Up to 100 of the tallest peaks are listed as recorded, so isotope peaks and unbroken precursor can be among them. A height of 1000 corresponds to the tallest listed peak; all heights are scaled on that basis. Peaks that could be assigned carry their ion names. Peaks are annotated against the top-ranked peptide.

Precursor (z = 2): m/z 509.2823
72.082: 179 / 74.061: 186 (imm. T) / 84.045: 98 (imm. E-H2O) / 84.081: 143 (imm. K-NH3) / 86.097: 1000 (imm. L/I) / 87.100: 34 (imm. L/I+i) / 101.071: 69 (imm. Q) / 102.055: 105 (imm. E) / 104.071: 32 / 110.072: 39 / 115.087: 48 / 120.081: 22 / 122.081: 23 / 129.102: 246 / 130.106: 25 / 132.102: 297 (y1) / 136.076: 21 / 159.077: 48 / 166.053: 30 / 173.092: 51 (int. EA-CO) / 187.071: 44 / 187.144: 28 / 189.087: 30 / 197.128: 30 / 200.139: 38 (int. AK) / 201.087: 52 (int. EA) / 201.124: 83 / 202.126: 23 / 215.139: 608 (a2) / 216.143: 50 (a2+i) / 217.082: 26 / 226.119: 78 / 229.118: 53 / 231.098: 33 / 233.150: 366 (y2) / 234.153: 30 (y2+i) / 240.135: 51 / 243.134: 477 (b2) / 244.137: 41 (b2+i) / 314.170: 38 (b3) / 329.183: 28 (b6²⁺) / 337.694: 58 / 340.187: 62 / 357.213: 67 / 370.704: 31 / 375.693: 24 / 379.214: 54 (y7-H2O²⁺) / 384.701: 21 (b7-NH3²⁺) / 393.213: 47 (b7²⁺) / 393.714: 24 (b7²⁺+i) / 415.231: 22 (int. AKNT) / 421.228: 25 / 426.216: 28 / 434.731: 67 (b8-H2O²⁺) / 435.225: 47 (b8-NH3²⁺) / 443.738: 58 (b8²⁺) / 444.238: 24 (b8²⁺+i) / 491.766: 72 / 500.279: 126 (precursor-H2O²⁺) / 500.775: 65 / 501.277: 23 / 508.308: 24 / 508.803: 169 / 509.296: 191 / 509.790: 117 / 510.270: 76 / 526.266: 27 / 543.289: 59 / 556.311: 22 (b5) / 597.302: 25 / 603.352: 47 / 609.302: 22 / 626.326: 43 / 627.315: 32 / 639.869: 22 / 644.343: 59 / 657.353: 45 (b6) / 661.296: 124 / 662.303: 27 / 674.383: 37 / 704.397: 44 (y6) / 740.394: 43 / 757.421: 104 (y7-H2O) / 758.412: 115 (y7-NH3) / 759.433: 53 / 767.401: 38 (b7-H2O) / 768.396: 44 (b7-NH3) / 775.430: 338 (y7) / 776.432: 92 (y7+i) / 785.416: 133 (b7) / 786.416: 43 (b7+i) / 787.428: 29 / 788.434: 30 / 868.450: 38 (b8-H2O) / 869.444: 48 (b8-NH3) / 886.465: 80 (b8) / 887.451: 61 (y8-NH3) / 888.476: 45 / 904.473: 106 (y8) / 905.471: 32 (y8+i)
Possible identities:
1. LEAKNTQTL | 99%
Chemical formula: C43H76N12O16
Theoretical neutral mass: 1016.5502 Da
Error: -0.2 ppm
Share of listed intensity explained: 65%
Backbone bonds with an ion: 7 of 8
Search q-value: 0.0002
Source protein: Centromere-associated protein E (CENPE, Q02224)
Protein's organism: Homo sapiens
Measured neutral mass: 1016.550 Da
Residues whose order the peaks leave open: K4-N5

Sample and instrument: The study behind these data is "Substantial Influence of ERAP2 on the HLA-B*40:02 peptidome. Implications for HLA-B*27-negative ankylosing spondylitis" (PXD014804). Organism(s): Homo sapiens. Sample conditions: strain: HMy2.C1R transfected with HLA-B*40:02; material: B lymphoblastoid cells; extract: HLA class I-bound peptides (W6/32 immunoaffinity, acid elution). Digestion: none; peptides measured without protease treatment. These are HCD spectra acquired on Q Exactive.